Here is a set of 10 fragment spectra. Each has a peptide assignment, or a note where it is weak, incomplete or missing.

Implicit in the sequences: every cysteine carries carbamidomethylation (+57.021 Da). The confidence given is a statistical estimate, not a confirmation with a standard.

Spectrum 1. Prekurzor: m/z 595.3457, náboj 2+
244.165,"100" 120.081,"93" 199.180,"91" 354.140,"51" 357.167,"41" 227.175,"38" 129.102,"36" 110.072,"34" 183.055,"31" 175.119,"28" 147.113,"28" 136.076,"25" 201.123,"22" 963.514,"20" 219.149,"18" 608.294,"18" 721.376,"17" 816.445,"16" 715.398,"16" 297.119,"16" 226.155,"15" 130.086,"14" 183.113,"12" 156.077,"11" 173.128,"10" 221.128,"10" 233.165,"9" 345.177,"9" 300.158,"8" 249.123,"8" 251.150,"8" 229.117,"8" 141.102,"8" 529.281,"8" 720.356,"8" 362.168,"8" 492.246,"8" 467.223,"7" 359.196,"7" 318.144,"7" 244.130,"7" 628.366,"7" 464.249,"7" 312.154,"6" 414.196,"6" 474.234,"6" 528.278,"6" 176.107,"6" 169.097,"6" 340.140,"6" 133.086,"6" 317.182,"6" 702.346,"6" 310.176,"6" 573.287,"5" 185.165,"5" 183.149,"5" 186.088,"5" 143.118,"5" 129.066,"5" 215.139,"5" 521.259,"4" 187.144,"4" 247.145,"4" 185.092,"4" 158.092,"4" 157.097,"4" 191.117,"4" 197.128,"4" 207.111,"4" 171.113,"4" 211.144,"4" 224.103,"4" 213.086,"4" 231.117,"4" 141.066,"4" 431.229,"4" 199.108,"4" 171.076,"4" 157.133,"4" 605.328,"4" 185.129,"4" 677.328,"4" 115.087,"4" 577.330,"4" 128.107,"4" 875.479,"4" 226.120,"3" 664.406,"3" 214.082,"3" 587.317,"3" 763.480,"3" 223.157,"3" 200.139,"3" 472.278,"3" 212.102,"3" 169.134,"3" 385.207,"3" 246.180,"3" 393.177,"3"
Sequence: ILFTSGVIDPK
Est. probability: 0.99
PTMs: none
Mass error: +1.2 ppm
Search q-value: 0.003
Precursor neutral mass: 1188.677 Da
Assigned peaks: 147.113 -> y1; 244.165 -> y2; 359.196 -> y3; 472.278 -> y4; 628.366 -> y6; 715.398 -> y7; 816.445 -> y8; 963.514 -> y9; 227.175 -> b2; 129.102 -> y1-H2O; 130.086 -> y1-NH3; 226.155 -> y2-H2O; 199.180 -> a2; 226.120 -> SGV-H2O internal; 244.130 -> SGV internal; 345.177 -> TSGV internal; 385.207 -> GVID internal; 393.177 -> FTSG internal; 120.081 -> imm F

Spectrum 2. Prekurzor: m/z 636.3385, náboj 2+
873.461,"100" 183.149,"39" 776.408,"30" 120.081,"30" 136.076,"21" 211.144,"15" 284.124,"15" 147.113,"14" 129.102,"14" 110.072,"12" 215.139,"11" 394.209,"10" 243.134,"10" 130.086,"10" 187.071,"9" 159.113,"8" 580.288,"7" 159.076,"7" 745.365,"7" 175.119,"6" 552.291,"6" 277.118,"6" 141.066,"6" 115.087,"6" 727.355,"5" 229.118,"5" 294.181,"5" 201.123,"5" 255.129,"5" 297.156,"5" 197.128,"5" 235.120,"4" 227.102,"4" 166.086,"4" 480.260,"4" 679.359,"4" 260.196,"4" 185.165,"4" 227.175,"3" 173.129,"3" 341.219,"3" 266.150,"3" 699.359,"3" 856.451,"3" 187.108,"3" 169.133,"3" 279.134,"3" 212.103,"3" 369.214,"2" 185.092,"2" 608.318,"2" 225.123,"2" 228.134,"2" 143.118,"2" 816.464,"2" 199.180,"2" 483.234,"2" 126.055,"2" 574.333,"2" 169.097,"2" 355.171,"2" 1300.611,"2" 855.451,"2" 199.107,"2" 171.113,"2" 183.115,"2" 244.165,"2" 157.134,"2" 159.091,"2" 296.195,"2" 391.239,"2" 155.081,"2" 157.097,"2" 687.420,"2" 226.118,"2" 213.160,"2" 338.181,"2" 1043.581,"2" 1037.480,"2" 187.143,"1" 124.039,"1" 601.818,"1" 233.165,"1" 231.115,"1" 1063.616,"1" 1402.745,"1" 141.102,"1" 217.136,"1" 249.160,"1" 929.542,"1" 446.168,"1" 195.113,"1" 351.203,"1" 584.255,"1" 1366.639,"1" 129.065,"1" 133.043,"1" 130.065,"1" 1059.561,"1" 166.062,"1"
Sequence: GEPLPPAQWFK picked at isotope +2
Est. probability: 0.99
PTMs: none
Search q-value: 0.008
Precursor neutral mass: 1270.662 Da (M+2 peak)
Assigned peaks: 147.113 -> y1; 294.181 -> y2; 480.260 -> y3; 608.318 -> y4; 679.359 -> y5; 776.408 -> y6; 873.461 -> y7; 187.071 -> b2; 284.124 -> b3; 129.102 -> y1-H2O; 130.086 -> y1-NH3; 159.076 -> a2; 141.102 -> PA-CO internal; 169.097 -> PA internal; 183.149 -> PL-CO internal; 195.113 -> PP internal; 199.107 -> EP-CO internal; 211.144 -> PL internal; 227.102 -> EP internal; 266.150 -> PPA internal; 297.156 -> PAQ internal; 394.209 -> PPAQ internal; 483.234 -> PAQW internal; 580.288 -> PPAQW internal; 727.355 -> PPAQWF internal; 120.081 -> imm F; 159.091 -> imm W

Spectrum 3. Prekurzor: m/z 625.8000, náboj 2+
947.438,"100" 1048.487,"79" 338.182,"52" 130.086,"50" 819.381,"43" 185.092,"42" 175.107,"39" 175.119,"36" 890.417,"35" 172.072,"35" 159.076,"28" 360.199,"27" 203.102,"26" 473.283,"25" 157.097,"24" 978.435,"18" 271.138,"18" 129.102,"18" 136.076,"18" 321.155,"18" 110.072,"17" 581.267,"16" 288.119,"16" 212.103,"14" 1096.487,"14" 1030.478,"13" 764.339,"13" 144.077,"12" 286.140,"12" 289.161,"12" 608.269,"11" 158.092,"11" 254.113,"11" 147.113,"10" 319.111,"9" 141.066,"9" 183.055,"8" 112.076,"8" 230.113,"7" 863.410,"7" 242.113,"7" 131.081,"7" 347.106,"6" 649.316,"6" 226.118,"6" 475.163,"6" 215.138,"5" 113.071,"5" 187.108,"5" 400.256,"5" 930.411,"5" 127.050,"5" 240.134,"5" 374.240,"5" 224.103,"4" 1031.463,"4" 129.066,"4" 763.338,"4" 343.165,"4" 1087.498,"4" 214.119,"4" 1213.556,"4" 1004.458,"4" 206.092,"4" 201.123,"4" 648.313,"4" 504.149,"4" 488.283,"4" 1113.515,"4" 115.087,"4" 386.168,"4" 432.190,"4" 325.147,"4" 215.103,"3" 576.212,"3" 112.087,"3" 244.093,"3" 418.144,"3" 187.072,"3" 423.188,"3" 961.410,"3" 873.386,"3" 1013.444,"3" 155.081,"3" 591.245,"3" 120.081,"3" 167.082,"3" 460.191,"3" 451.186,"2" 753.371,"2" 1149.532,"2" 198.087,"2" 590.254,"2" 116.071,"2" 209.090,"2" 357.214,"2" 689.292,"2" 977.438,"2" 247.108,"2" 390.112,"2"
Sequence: NGVDVDCNNLK picked at isotope +3
Est. probability: 0.90
PTMs: only the fixed ones
Precursor neutral mass: 1249.585 Da (M+3 peak)
Assigned peaks: 147.113 -> y1; 374.240 -> y3; 488.283 -> y4; 648.313 -> y5; 763.338 -> y6; 977.438 -> y8; 172.072 -> b2; 271.138 -> b3; 386.168 -> b4; 129.102 -> y1-H2O; 130.086 -> y1-NH3; 357.214 -> y3-NH3; 254.113 -> b3-NH3; 144.077 -> a2; 649.316 -> y5 iso1; 764.339 -> y6 iso1; 978.435 -> y8 iso1

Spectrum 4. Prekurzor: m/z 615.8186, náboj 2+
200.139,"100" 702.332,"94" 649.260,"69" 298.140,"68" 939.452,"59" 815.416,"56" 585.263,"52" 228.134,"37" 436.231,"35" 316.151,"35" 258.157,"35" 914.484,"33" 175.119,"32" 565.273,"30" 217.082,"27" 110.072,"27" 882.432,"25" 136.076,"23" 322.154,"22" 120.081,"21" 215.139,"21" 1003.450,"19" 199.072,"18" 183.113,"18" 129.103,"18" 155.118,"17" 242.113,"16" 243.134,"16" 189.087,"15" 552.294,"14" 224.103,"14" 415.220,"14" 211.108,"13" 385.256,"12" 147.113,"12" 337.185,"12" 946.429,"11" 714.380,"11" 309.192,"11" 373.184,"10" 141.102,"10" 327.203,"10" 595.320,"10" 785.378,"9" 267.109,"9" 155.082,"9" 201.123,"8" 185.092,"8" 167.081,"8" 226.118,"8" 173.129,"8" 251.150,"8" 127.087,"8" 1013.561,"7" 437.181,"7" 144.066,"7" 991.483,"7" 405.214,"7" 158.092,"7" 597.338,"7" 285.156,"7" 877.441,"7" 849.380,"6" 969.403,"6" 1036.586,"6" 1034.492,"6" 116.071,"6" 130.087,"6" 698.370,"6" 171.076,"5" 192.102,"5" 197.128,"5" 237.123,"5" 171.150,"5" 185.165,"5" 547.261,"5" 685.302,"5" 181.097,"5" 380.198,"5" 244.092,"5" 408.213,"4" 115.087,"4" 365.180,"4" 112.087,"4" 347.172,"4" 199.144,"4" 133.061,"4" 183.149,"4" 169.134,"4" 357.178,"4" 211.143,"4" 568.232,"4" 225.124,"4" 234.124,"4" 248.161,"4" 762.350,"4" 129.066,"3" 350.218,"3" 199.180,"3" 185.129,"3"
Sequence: DTVVIHEGFGR picked at isotope +1
Est. probability: 0.99
PTMs: none
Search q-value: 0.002
Precursor neutral mass: 1229.623 Da (M+1 peak)
Assigned peaks: 175.119 -> y1; 436.231 -> y4; 565.273 -> y5; 702.332 -> y6; 815.416 -> y7; 408.213 -> y7^2+; 914.484 -> y8; 1013.561 -> y9; 217.082 -> b2; 316.151 -> b3; 415.220 -> b4; 158.092 -> y1-NH3; 547.261 -> y5-H2O; 685.302 -> y6-NH3; 199.072 -> b2-H2O; 298.140 -> b3-H2O; 189.087 -> a2; 350.218 -> VIH internal; 110.072 -> imm H; 112.087 -> imm R-NH3; 120.081 -> imm F

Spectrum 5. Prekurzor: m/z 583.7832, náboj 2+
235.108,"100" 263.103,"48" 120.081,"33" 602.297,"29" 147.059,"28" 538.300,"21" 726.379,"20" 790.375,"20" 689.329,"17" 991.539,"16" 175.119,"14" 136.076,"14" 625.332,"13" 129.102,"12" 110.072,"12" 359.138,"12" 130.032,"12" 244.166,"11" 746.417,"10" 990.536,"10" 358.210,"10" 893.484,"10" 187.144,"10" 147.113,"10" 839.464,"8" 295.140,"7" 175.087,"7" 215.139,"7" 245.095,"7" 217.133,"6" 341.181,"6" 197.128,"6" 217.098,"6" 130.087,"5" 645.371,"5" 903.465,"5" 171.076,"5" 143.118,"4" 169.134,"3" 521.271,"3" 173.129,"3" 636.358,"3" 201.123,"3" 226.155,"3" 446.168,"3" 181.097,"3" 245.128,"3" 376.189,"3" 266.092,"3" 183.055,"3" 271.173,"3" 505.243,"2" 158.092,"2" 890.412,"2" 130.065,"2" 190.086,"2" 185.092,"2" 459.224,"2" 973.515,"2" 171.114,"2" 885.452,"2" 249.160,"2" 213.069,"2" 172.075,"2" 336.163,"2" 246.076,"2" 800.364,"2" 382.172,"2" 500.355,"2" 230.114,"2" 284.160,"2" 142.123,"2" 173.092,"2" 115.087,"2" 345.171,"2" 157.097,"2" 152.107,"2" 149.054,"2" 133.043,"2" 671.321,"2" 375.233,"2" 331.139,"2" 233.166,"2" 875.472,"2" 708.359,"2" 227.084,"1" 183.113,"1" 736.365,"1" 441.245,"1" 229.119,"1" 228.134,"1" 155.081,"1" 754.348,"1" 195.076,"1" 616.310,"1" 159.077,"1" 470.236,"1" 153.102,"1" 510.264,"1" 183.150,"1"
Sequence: DFLTSPM[Oxidation]NPK picked at isotope +1
Est. probability: 0.98
PTMs: oxidation on M7
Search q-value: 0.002
Precursor neutral mass: 1165.552 Da (M+1 peak)
Assigned peaks: 147.113 -> y1; 244.166 -> y2; 358.210 -> y3; 505.243 -> y4; 602.297 -> y5; 689.329 -> y6; 345.171 -> y6^2+; 790.375 -> y7; 903.465 -> y8; 263.103 -> b2; 376.189 -> b3; 129.102 -> y1-H2O; 130.087 -> y1-NH3; 226.155 -> y2-H2O; 341.181 -> y3-NH3; 441.245 -> y4-CH4SO; 538.300 -> y5-CH4SO; 625.332 -> y6-CH4SO; 671.321 -> y6-H2O; 336.163 -> y6-H2O^2+; 726.379 -> y7-CH4SO; 839.464 -> y8-CH4SO; 885.452 -> y8-H2O; 245.095 -> b2-H2O; 459.224 -> b4-H2O; 235.108 -> a2; 157.097 -> SP-CO internal; 185.092 -> SP internal; 187.144 -> LT-CO internal; 197.128 -> LT-H2O internal; 215.139 -> LT internal; 359.138 -> PM[Oxidation]N internal; 446.168 -> SPM[Oxidation]N internal; 120.081 -> imm F

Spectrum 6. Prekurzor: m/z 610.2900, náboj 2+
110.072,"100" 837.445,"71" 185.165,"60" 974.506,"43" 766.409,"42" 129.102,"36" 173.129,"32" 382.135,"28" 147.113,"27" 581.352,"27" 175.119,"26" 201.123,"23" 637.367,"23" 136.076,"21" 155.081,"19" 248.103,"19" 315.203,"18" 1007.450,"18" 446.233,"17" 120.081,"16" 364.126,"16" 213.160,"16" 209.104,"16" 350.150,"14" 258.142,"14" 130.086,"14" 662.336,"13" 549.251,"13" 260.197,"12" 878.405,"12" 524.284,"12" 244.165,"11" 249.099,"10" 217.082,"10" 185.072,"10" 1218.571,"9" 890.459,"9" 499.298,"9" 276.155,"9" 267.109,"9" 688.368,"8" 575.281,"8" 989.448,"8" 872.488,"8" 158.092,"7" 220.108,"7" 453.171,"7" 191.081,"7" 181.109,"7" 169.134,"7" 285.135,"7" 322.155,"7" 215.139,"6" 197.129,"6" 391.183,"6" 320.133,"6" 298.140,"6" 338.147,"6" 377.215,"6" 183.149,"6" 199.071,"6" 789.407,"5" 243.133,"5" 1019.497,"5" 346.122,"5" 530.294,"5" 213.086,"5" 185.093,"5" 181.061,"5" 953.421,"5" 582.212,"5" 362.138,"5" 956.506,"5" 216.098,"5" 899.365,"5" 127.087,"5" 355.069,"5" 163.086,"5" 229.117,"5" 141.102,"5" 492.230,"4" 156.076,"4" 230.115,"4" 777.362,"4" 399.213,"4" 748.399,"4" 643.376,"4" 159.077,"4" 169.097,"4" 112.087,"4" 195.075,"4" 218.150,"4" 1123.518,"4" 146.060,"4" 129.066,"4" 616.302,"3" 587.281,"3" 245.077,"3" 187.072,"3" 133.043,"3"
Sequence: DEHAELFTTR picked at isotope +1
Est. probability: 0.99
PTMs: none
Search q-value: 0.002
Precursor neutral mass: 1218.565 Da (M+1 peak)
Assigned peaks: 175.119 -> y1; 377.215 -> y3; 524.284 -> y4; 637.367 -> y5; 766.409 -> y6; 837.445 -> y7; 974.506 -> y8; 245.077 -> b2; 382.135 -> b3; 453.171 -> b4; 582.212 -> b5; 158.092 -> y1-NH3; 748.399 -> y6-H2O; 364.126 -> b3-H2O; 217.082 -> a2; 1218.571 -> precursor; 320.133 -> EHA-H2O internal; 338.147 -> EHA internal; 110.072 -> imm H; 112.087 -> imm R-NH3; 120.081 -> imm F

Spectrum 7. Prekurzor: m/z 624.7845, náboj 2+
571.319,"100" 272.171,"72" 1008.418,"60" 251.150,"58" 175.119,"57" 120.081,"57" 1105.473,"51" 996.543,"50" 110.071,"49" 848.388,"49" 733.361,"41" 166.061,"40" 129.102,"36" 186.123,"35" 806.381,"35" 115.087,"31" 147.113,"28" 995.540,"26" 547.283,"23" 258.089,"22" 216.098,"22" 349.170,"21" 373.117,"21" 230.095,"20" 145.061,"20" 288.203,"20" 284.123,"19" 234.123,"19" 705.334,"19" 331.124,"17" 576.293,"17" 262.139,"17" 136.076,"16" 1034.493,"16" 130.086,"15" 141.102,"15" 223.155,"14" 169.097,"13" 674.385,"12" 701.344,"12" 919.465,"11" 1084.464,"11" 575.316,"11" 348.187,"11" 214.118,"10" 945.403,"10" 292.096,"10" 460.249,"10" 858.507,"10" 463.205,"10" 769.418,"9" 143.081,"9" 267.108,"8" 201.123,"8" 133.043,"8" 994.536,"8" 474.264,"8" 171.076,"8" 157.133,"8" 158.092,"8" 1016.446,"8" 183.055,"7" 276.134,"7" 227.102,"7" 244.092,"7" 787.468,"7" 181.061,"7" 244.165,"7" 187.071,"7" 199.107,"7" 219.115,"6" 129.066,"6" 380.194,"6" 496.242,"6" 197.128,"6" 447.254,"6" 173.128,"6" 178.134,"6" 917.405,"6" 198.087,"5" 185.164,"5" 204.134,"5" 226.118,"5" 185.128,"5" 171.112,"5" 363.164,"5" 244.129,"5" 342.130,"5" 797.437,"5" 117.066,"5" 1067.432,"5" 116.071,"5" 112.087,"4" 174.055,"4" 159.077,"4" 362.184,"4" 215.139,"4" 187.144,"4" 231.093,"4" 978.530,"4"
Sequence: AAPCDWSGVER picked at isotope +1
Est. probability: 0.90
PTMs: only the fixed ones
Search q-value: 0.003
Species: Spodoptera frugiperda
Precursor neutral mass: 1247.554 Da (M+1 peak)
Assigned peaks: 175.119 -> y1; 460.249 -> y4; 547.283 -> y5; 733.361 -> y6; 848.388 -> y7; 1008.418 -> y8; 1105.473 -> y9; 143.081 -> b2; 158.092 -> y1-NH3; 115.087 -> a2; 226.118 -> SGV-H2O internal; 244.129 -> SGV internal; 373.117 -> PCD internal; 112.087 -> imm R-NH3; 133.043 -> imm C(cam)

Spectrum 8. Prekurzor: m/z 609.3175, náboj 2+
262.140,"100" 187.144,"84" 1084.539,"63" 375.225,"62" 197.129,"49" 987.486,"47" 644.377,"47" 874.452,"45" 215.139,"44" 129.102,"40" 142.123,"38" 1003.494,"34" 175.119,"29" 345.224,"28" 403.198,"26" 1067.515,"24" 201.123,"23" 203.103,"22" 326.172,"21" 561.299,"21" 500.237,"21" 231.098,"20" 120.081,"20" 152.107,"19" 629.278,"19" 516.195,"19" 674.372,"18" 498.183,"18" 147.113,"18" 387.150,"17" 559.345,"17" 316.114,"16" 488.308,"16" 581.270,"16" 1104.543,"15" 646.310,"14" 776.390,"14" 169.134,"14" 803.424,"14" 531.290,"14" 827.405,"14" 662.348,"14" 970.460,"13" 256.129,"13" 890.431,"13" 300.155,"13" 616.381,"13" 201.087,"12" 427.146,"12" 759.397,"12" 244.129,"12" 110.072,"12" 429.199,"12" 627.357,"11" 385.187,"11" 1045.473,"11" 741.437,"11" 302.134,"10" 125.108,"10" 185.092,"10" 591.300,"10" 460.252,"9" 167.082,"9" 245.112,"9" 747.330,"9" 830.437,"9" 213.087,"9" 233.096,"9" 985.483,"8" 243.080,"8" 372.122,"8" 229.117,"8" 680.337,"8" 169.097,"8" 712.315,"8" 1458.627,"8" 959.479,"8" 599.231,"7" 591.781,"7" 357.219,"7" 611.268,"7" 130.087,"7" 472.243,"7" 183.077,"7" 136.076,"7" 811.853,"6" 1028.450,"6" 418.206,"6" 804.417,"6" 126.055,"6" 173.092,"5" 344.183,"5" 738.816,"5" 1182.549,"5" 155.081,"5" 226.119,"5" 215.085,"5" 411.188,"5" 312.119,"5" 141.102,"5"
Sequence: LTEAEDAIIN[Deamidated]K
Est. probability: 0.99
PTMs: deamidation on N10
Mass error: +1.4 ppm
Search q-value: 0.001
Precursor neutral mass: 1216.620 Da
Assigned peaks: 147.113 -> y1; 262.140 -> y2; 375.225 -> y3; 488.308 -> y4; 559.345 -> y5; 674.372 -> y6; 874.452 -> y8; 1003.494 -> y9; 1104.543 -> y10; 215.139 -> b2; 344.183 -> b3; 129.102 -> y1-H2O; 130.087 -> y1-NH3; 244.129 -> y2-H2O; 245.112 -> y2-NH3; 985.483 -> y9-H2O; 197.129 -> b2-H2O; 326.172 -> b3-H2O; 712.315 -> b7-H2O; 187.144 -> a2; 300.155 -> DAI internal; 302.134 -> TEA internal; 316.114 -> AED internal; 387.150 -> AEDA internal; 429.199 -> EDAI internal

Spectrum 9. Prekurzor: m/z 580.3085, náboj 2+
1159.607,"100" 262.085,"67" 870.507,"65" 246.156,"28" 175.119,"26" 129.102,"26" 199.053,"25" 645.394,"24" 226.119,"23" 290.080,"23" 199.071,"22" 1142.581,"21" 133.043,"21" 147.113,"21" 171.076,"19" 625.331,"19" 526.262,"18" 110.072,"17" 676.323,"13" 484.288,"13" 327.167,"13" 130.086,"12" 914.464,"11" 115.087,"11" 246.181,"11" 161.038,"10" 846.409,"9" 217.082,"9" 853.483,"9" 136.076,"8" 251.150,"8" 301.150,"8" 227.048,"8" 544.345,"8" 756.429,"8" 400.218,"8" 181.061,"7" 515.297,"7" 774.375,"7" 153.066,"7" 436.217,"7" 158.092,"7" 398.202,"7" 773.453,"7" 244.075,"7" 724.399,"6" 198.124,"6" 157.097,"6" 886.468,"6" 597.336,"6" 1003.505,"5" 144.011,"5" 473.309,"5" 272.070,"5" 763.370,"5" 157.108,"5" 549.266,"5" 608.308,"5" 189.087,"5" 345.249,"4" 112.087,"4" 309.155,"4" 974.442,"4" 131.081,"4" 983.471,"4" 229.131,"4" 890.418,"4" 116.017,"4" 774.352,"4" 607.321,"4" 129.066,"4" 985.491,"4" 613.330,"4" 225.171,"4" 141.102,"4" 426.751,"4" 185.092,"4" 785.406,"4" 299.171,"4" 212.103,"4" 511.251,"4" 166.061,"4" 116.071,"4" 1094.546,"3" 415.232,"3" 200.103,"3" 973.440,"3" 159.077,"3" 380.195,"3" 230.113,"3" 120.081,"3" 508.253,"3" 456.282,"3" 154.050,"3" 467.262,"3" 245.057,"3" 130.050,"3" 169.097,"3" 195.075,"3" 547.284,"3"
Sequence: unknown
Precursor neutral mass: 1158.602 Da

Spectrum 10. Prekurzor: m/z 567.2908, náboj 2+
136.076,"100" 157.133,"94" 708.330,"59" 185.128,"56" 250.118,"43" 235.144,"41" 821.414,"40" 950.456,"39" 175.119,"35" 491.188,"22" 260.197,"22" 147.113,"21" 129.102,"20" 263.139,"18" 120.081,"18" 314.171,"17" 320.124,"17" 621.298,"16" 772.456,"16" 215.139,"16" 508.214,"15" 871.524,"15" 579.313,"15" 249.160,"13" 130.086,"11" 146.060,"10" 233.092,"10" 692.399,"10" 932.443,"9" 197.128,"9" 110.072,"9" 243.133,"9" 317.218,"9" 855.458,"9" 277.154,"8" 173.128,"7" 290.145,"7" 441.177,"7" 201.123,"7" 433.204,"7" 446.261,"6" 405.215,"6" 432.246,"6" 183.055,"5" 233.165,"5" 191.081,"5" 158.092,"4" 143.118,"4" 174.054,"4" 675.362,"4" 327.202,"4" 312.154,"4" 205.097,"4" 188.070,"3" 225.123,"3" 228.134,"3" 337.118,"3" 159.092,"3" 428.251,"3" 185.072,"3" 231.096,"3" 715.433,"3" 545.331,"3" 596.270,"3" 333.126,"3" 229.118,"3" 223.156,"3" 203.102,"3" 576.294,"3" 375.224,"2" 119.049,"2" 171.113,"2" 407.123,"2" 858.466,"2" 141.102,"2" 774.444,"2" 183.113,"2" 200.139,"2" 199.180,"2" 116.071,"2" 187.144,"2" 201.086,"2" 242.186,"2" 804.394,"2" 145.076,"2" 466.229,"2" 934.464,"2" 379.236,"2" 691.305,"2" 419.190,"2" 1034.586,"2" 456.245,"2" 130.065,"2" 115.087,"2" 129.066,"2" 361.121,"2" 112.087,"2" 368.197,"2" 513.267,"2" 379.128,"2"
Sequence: NYYIFGDIK picked at isotope +1
Est. probability: 0.95
PTMs: none
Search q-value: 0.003
Precursor neutral mass: 1132.567 Da (M+1 peak)
Assigned peaks: 147.113 -> y1; 260.197 -> y2; 375.224 -> y3; 432.246 -> y4; 579.313 -> y5; 692.399 -> y6; 855.458 -> y7; 441.177 -> b3; 129.102 -> y1-H2O; 130.086 -> y1-NH3; 242.186 -> y2-H2O; 250.118 -> a2; 320.124 -> FGD internal; 120.081 -> imm F; 136.076 -> imm Y

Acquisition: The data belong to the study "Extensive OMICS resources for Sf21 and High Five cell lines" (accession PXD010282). Species listed for the study: Spodoptera frugiperda and Trichoplusia ni. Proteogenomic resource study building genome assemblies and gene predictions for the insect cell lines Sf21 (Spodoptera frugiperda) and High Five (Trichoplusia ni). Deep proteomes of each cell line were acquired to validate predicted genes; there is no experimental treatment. The protease used was trypsin. Charge deconvolution was applied to those fragments whose charge was readable.